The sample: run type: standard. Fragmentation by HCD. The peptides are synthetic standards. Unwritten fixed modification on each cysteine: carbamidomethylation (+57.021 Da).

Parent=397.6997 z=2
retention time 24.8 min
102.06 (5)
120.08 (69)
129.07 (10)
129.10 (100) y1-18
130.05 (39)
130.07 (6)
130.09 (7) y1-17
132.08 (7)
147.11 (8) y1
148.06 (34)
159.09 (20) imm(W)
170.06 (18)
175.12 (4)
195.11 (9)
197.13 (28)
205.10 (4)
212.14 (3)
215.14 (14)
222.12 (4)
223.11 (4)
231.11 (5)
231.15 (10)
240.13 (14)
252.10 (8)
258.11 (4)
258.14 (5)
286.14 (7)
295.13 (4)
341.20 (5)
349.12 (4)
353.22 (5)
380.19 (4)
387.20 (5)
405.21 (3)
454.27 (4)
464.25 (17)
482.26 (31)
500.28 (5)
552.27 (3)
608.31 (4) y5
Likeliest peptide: WSCTLK 90%
Calculated mass: 793.3793 Da
Precursor mass error: +7.0 ppm
Share of listed intensity explained: 26%
Cleavages seen: 2 of 5
Measured neutral mass: 793.385 Da